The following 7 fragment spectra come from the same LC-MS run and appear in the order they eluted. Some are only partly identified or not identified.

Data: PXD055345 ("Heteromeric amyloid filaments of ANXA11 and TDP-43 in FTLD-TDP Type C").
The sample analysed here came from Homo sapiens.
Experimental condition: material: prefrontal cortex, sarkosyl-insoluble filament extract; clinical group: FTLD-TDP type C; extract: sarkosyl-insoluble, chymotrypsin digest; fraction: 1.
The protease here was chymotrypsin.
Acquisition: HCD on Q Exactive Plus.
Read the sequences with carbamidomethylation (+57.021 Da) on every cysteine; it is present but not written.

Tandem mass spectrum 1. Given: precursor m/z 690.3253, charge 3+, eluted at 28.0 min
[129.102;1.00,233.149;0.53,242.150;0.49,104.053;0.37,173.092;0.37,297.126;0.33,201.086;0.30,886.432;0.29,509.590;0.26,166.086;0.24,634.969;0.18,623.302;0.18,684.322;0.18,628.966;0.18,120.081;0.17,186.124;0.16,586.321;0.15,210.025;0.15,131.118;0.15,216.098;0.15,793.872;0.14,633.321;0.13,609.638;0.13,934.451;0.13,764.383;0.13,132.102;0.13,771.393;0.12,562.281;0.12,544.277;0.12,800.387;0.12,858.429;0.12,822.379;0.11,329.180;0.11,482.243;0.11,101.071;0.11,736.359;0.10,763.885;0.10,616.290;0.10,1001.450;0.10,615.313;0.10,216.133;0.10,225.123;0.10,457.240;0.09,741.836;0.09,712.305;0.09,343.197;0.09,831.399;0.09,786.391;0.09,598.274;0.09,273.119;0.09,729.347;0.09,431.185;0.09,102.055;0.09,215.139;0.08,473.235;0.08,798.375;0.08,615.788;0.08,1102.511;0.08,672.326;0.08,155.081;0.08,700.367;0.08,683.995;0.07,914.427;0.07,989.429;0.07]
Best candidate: AEGSKINASKNQQDDGKMF selected as M+1
Assignment confidence: fairly confident
Fragment matches:
[129.102;1.00 = unknown,233.149;0.53 = unknown,242.150;0.49 = unknown,104.053;0.37 = M immonium,173.092;0.37 = a2,297.126;0.33 = y2,201.086;0.30 = b2,886.432;0.29 = b17++,509.590;0.26 = unknown,166.086;0.24 = y1,634.969;0.18 = unknown,623.302;0.18 = y17+++,684.322;0.18 = precursor-NH3+++,628.966;0.18 = unknown,120.081;0.17 = F immonium,186.124;0.16 = unknown,586.321;0.15 = b6,210.025;0.15 = unknown,131.118;0.15 = unknown,216.098;0.15 = unknown,793.872;0.14 = b15++,633.321;0.13 = unknown,609.638;0.13 = unknown,934.451;0.13 = y17++,764.383;0.13 = unknown,132.102;0.13 = unknown,771.393;0.12 = b8,562.281;0.12 = unknown,544.277;0.12 = unknown,800.387;0.12 = unknown,858.429;0.12 = b9,822.379;0.11 = b16++,329.180;0.11 = unknown,482.243;0.11 = y4,101.071;0.11 = Q immonium,736.359;0.10 = b14++,763.885;0.10 = unknown,616.290;0.10 = unknown,1001.450;0.10 = unknown,615.313;0.10 = unknown,216.133;0.10 = unknown,225.123;0.10 = unknown,457.240;0.09 = unknown,741.836;0.09 = y13++,712.305;0.09 = unknown,343.197;0.09 = unknown,831.399;0.09 = unknown,786.391;0.09 = unknown,598.274;0.09 = unknown,273.119;0.09 = int(NAS),729.347;0.09 = unknown,431.185;0.09 = unknown,102.055;0.09 = E immonium,215.139;0.08 = unknown,473.235;0.08 = b5,798.375;0.08 = y14++,615.788;0.08 = unknown,1102.511;0.08 = unknown,672.326;0.08 = unknown,155.081;0.08 = unknown,700.367;0.08 = b7,683.995;0.07 = precursor-H2O+++,914.427;0.07 = unknown,989.429;0.07 = unknown]

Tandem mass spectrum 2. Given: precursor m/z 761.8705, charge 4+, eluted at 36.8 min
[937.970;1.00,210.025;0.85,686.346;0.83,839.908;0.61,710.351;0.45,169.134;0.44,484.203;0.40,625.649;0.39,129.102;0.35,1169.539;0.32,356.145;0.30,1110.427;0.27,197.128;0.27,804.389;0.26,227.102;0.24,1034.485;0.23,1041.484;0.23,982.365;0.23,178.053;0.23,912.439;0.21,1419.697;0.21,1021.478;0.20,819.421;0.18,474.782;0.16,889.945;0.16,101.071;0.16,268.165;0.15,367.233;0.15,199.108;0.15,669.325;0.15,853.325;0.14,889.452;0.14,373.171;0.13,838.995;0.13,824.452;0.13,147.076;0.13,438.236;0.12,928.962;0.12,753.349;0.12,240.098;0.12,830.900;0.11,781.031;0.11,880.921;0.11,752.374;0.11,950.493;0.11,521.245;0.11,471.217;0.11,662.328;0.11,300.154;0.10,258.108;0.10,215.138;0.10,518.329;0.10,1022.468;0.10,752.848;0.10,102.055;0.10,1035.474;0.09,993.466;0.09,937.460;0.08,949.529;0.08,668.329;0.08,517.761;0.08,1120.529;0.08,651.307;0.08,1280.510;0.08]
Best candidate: SKAGDNIPEEQPVASTPTTVSDGEN(deam)KKDK selected as M+1
Assignment confidence: fairly confident
Fragment matches:
[937.970;1.00 = y18++,210.025;0.85 = unknown,686.346;0.83 = b7,839.908;0.61 = y16++,710.351;0.45 = y13++,169.134;0.44 = int(PV-CO),484.203;0.40 = int(PEEQ),625.649;0.39 = y18+++,129.102;0.35 = y1-H2O,1169.539;0.32 = b11,356.145;0.30 = int(PEE),1110.427;0.27 = unknown,197.128;0.27 = int(PV),804.389;0.26 = y15++,227.102;0.24 = int(PE),1034.485;0.23 = unknown,1041.484;0.23 = b10,982.365;0.23 = unknown,178.053;0.23 = unknown,912.439;0.21 = b9,1419.697;0.21 = y13,1021.478;0.20 = y9,819.421;0.18 = y7,474.782;0.16 = unknown,889.945;0.16 = unknown,101.071;0.16 = Q immonium,268.165;0.15 = int(PVA),367.233;0.15 = unknown,199.108;0.15 = b2-NH3,669.325;0.15 = b7-NH3,853.325;0.14 = unknown,889.452;0.14 = unknown,373.171;0.13 = int(EN(deam)K),838.995;0.13 = unknown,824.452;0.13 = unknown,147.076;0.13 = unknown,438.236;0.12 = unknown,928.962;0.12 = y18-H2O++,753.349;0.12 = unknown,240.098;0.12 = int(EQ-H2O),830.900;0.11 = y16-H2O++,781.031;0.11 = unknown,880.921;0.11 = y17-NH3++,752.374;0.11 = unknown,950.493;0.11 = unknown,521.245;0.11 = b10++,471.217;0.11 = unknown,662.328;0.11 = unknown,300.154;0.10 = int(TPT),258.108;0.10 = int(EQ),215.138;0.10 = unknown,518.329;0.10 = y4,1022.468;0.10 = unknown,752.848;0.10 = unknown,102.055;0.10 = E immonium,1035.474;0.09 = unknown,993.466;0.09 = unknown,937.460;0.08 = unknown,949.529;0.08 = unknown,668.329;0.08 = y19+++,517.761;0.08 = unknown,1120.529;0.08 = unknown,651.307;0.08 = unknown,1280.510;0.08 = unknown]

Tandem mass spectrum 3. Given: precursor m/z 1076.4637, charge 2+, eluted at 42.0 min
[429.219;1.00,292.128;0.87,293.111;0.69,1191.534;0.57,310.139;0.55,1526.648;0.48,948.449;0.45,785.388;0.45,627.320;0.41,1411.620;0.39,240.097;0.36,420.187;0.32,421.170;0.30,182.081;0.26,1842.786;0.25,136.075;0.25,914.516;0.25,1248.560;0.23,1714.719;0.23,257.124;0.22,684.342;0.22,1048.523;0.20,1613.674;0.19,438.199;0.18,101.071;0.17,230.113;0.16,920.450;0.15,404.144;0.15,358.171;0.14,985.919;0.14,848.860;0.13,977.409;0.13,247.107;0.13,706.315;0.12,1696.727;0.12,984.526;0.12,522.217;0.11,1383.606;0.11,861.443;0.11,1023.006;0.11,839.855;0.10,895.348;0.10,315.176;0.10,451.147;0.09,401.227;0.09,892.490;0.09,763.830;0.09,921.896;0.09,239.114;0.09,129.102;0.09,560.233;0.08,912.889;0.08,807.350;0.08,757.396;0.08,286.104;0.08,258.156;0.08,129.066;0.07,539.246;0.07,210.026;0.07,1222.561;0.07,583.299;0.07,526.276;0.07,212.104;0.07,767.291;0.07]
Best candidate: RTGNPTGTYQN(deam)GYDSTQQY
Assignment confidence: confident
Fragment matches:
[429.219;1.00 = b4,292.128;0.87 = y2-H2O,293.111;0.69 = y2-NH3,1191.534;0.57 = b11,310.139;0.55 = y2,1526.648;0.48 = b14,948.449;0.45 = b9,785.388;0.45 = b8,627.320;0.41 = b6,1411.620;0.39 = b13,240.097;0.36 = unknown,420.187;0.32 = y3-H2O,421.170;0.30 = y3-NH3,182.081;0.26 = y1,1842.786;0.25 = b17,136.075;0.25 = Y immonium,914.516;0.25 = unknown,1248.560;0.23 = b12,1714.719;0.23 = b16,257.124;0.22 = int(QQ),684.342;0.22 = b7,1048.523;0.20 = unknown,1613.674;0.19 = b15,438.199;0.18 = y3,101.071;0.17 = Q immonium,230.113;0.16 = int(TQ),920.450;0.15 = unknown,404.144;0.15 = unknown,358.171;0.14 = int(TQQ),985.919;0.14 = b18++,848.860;0.13 = b16-H2O++,977.409;0.13 = b18-NH3++,247.107;0.13 = unknown,706.315;0.12 = b13++,1696.727;0.12 = b16-H2O,984.526;0.12 = unknown,522.217;0.11 = y4-NH3,1383.606;0.11 = unknown,861.443;0.11 = unknown,1023.006;0.11 = unknown,839.855;0.10 = unknown,895.348;0.10 = unknown,315.176;0.10 = b3,451.147;0.09 = int(N(deam)GYD),401.227;0.09 = a4,892.490;0.09 = unknown,763.830;0.09 = b14++,921.896;0.09 = b17++,239.114;0.09 = unknown,129.102;0.09 = unknown,560.233;0.08 = unknown,912.889;0.08 = b17-H2O++,807.350;0.08 = b15++,757.396;0.08 = a8,286.104;0.08 = unknown,258.156;0.08 = b2,129.066;0.07 = unknown,539.246;0.07 = y4,210.026;0.07 = unknown,1222.561;0.07 = unknown,583.299;0.07 = unknown,526.276;0.07 = b5,212.104;0.07 = int(NP),767.291;0.07 = unknown]

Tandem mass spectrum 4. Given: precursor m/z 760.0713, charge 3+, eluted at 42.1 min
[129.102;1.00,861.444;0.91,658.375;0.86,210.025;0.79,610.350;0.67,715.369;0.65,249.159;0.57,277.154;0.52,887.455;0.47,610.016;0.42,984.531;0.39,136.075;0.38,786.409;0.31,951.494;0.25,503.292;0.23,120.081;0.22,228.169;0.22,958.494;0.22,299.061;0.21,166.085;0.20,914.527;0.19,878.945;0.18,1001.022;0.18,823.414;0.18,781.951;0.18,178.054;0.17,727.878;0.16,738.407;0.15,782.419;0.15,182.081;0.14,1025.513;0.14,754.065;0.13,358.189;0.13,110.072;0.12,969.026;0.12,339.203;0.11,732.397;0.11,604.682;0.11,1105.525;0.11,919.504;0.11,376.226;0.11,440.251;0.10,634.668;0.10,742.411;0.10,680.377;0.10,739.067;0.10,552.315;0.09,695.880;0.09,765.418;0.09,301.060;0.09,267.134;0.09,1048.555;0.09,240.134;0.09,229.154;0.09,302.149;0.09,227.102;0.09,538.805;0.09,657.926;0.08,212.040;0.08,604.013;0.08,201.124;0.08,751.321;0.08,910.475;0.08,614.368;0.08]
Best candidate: YIVKQGKINQM(ox)ATAPDSQRL selected as M+1
Assignment confidence: fairly confident
Fragment matches:
[129.102;1.00 = unknown,861.444;0.91 = unknown,658.375;0.86 = unknown,210.025;0.79 = unknown,610.350;0.67 = unknown,715.369;0.65 = y6,249.159;0.57 = a2,277.154;0.52 = b2,887.455;0.47 = y8,610.016;0.42 = unknown,984.531;0.39 = unknown,136.075;0.38 = Y immonium,786.409;0.31 = y7,951.494;0.25 = y17++,503.292;0.23 = y4,120.081;0.22 = unknown,228.169;0.22 = unknown,958.494;0.22 = y9,299.061;0.21 = unknown,166.085;0.20 = unknown,914.527;0.19 = unknown,878.945;0.18 = b16-H2O++,1001.022;0.18 = y18++,823.414;0.18 = y15++,781.951;0.18 = unknown,178.054;0.17 = unknown,727.878;0.16 = unknown,738.407;0.15 = precursor-CH4SO+++,782.419;0.15 = unknown,182.081;0.14 = unknown,1025.513;0.14 = unknown,754.065;0.13 = precursor-NH3+++,358.189;0.13 = y6++,110.072;0.12 = unknown,969.026;0.12 = y18-CH4SO++,339.203;0.11 = unknown,732.397;0.11 = unknown,604.682;0.11 = unknown,1105.525;0.11 = y10,919.504;0.11 = unknown,376.226;0.11 = b3,440.251;0.10 = unknown,634.668;0.10 = y17+++,742.411;0.10 = unknown,680.377;0.10 = unknown,739.067;0.10 = unknown,552.315;0.09 = unknown,695.880;0.09 = b12++,765.418;0.09 = unknown,301.060;0.09 = unknown,267.134;0.09 = unknown,1048.555;0.09 = y19-H2O++,240.134;0.09 = unknown,229.154;0.09 = unknown,302.149;0.09 = unknown,227.102;0.09 = unknown,538.805;0.09 = unknown,657.926;0.08 = unknown,212.040;0.08 = unknown,604.013;0.08 = unknown,201.124;0.08 = unknown,751.321;0.08 = unknown,910.475;0.08 = unknown,614.368;0.08 = b5-H2O]

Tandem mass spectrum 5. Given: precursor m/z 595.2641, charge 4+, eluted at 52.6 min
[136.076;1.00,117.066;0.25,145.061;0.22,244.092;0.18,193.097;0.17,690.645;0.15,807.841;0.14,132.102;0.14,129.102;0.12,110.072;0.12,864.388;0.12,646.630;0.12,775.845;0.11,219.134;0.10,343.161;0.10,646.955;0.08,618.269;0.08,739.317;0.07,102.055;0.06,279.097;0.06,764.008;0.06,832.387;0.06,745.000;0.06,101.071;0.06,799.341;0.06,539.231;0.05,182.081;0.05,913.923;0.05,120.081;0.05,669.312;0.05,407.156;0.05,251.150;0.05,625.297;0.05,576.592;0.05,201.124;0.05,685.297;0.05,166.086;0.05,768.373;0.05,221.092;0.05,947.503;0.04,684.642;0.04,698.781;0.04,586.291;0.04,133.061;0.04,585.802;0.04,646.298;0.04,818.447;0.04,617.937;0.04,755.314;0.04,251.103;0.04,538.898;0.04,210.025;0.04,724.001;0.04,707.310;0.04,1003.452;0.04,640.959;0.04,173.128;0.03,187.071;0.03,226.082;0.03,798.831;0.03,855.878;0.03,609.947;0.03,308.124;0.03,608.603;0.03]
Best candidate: SGYDQVLHEDETTNRM(ox)HESL selected as M+1
Assignment confidence: fairly confident
Fragment matches:
[136.076;1.00 = Y immonium,117.066;0.25 = a2,145.061;0.22 = b2,244.092;0.18 = int(DQ),193.097;0.17 = int(GY-CO),690.645;0.15 = y17+++,807.841;0.14 = y13++,132.102;0.14 = y1,129.102;0.12 = unknown,110.072;0.12 = H immonium,864.388;0.12 = y14++,646.630;0.12 = unknown,775.845;0.11 = y13-CH4SO++,219.134;0.10 = y2,343.161;0.10 = int(DQV),646.955;0.08 = unknown,618.269;0.08 = unknown,739.317;0.07 = y12++,102.055;0.06 = E immonium,279.097;0.06 = int(YD),764.008;0.06 = y19+++,832.387;0.06 = y14-CH4SO++,745.000;0.06 = y18+++,101.071;0.06 = Q immonium,799.341;0.06 = unknown,539.231;0.05 = y13+++ 13C,182.081;0.05 = unknown,913.923;0.05 = y15++,120.081;0.05 = unknown,669.312;0.05 = unknown,407.156;0.05 = int(YDQ),251.150;0.05 = int(LH),625.297;0.05 = unknown,576.592;0.05 = y14+++,201.124;0.05 = y2-H2O,685.297;0.05 = unknown,166.086;0.05 = unknown,768.373;0.05 = unknown,221.092;0.05 = int(GY),947.503;0.04 = unknown,684.642;0.04 = unknown,698.781;0.04 = unknown,586.291;0.04 = unknown,133.061;0.04 = unknown,585.802;0.04 = unknown,646.298;0.04 = unknown,818.447;0.04 = unknown,617.937;0.04 = unknown,755.314;0.04 = unknown,251.103;0.04 = int(YD-CO),538.898;0.04 = y13+++,210.025;0.04 = unknown,724.001;0.04 = unknown,707.310;0.04 = unknown,1003.452;0.04 = unknown,640.959;0.04 = unknown,173.128;0.03 = unknown,187.071;0.03 = unknown,226.082;0.03 = unknown,798.831;0.03 = y13-H2O++,855.878;0.03 = y14-NH3++,609.947;0.03 = unknown,308.124;0.03 = b3,608.603;0.03 = unknown]

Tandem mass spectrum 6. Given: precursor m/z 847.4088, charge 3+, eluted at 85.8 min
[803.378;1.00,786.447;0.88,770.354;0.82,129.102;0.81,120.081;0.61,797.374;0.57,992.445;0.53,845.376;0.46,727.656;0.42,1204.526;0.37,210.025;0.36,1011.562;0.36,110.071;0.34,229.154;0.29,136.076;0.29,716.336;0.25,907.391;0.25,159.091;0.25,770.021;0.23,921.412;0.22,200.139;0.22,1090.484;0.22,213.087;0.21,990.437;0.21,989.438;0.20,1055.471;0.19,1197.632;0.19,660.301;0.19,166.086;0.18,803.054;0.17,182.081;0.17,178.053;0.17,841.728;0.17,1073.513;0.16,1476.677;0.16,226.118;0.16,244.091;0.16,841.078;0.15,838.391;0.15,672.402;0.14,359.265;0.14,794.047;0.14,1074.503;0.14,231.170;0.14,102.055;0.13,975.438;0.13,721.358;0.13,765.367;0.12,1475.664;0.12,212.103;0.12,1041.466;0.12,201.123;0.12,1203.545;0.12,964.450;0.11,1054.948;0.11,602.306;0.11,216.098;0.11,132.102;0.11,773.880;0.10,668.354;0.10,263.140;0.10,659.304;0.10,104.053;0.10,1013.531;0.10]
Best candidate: RFPAEDEFPDLSAHNNHMAKVL selected as M+2
Assignment confidence: fairly confident
Also possible: RFPAEDEFPDLSAHNN(deam)HMAKVL selected as M+1 [doubtful]; RFPAEDEFPDLSAHN(deam)NHMAKVL selected as M+1 [doubtful]
A deamidated peptide is hard to tell from a heavier isotope of the unmodified one.
Fragment matches, assuming the first:
[803.378;1.00 = unknown,786.447;0.88 = unknown,770.354;0.82 = unknown,129.102;0.81 = unknown,120.081;0.61 = F immonium,797.374;0.57 = unknown,992.445;0.53 = b8,845.376;0.46 = b7,727.656;0.42 = unknown,1204.526;0.37 = b10,210.025;0.36 = unknown,1011.562;0.36 = unknown,110.071;0.34 = H immonium,229.154;0.29 = unknown,136.076;0.29 = unknown,716.336;0.25 = b6,907.391;0.25 = unknown,159.091;0.25 = unknown,770.021;0.23 = unknown,921.412;0.22 = unknown,200.139;0.22 = unknown,1090.484;0.22 = b19++,213.087;0.21 = unknown,990.437;0.21 = unknown,989.438;0.20 = b17++,1055.471;0.19 = unknown,1197.632;0.19 = unknown,660.301;0.19 = unknown,166.086;0.18 = unknown,803.054;0.17 = unknown,182.081;0.17 = unknown,178.053;0.17 = unknown,841.728;0.17 = unknown,1073.513;0.16 = unknown,1476.677;0.16 = b13 13C,226.118;0.16 = unknown,244.091;0.16 = unknown,841.078;0.15 = precursor-NH3+++,838.391;0.15 = unknown,672.402;0.14 = unknown,359.265;0.14 = y3,794.047;0.14 = unknown,1074.503;0.14 = unknown,231.170;0.14 = y2,102.055;0.13 = E immonium,975.438;0.13 = unknown,721.358;0.13 = unknown,765.367;0.12 = y14-NH3++,1475.664;0.12 = b13,212.103;0.12 = unknown,1041.466;0.12 = unknown,201.123;0.12 = unknown,1203.545;0.12 = unknown,964.450;0.11 = a8,1054.948;0.11 = unknown,602.306;0.11 = y11-H2O++,216.098;0.11 = unknown,132.102;0.11 = y1,773.880;0.10 = y14++,668.354;0.10 = unknown,263.140;0.10 = unknown,659.304;0.10 = b11++,104.053;0.10 = M immonium,1013.531;0.10 = unknown]

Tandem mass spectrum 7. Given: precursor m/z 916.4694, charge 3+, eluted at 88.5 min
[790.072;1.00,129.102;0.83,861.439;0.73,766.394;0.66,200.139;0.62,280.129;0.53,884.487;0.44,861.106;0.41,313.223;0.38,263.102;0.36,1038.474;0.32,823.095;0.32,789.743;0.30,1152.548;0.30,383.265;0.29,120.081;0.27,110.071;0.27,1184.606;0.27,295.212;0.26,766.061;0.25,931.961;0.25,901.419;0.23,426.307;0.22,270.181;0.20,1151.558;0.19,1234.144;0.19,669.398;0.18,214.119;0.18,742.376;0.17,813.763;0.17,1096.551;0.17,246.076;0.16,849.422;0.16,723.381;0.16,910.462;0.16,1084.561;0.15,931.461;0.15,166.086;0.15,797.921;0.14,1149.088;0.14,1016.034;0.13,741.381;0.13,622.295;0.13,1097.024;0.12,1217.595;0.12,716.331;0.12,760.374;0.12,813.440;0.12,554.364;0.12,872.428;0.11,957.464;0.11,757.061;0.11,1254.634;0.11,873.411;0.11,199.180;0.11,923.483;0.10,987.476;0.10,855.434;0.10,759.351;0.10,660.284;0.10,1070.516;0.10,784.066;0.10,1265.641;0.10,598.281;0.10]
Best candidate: AKLLQDSGAPDGTLN(deam)IIHGQHEAVNF selected as M+1
Assignment confidence: tentative
Also possible: AKLLQDSGAPDGTLNIIHGQHEAVNF selected as M+2 [doubtful]
A deamidated peptide is hard to tell from a heavier isotope of the unmodified one.
Fragment matches, assuming the first:
[790.072;1.00 = unknown,129.102;0.83 = unknown,861.439;0.73 = unknown,766.394;0.66 = unknown,200.139;0.62 = b2,280.129;0.53 = y2,884.487;0.44 = b9,861.106;0.41 = unknown,313.223;0.38 = b3,263.102;0.36 = y2-NH3,1038.474;0.32 = y9,823.095;0.32 = unknown,789.743;0.30 = unknown,1152.548;0.30 = y22-NH3++,383.265;0.29 = unknown,120.081;0.27 = F immonium,110.071;0.27 = H immonium,1184.606;0.27 = b23++,295.212;0.26 = b3-H2O,766.061;0.25 = unknown,931.961;0.25 = y17++,901.419;0.23 = y8,426.307;0.22 = b4,270.181;0.20 = unknown,1151.558;0.19 = y10,1234.144;0.19 = b24++,669.398;0.18 = b6,214.119;0.18 = int(VN),742.376;0.17 = unknown,813.763;0.17 = unknown,1096.551;0.17 = b11,246.076;0.16 = unknown,849.422;0.16 = unknown,723.381;0.16 = unknown,910.462;0.16 = precursor-NH3+++,1084.561;0.15 = b21++,931.461;0.15 = unknown,166.086;0.15 = y1,797.921;0.14 = unknown,1149.088;0.14 = b22++,1016.034;0.13 = b20++,741.381;0.13 = unknown,622.295;0.13 = unknown,1097.024;0.12 = y21++,1217.595;0.12 = y23++,716.331;0.12 = y6,760.374;0.12 = unknown,813.440;0.12 = b8,554.364;0.12 = b5,872.428;0.11 = unknown,957.464;0.11 = unknown,757.061;0.11 = unknown,1254.634;0.11 = b13,873.411;0.11 = unknown,199.180;0.11 = unknown,923.483;0.10 = b18++,987.476;0.10 = y19-NH3++,855.434;0.10 = unknown,759.351;0.10 = unknown,660.284;0.10 = unknown,1070.516;0.10 = unknown,784.066;0.10 = unknown,1265.641;0.10 = unknown,598.281;0.10 = unknown]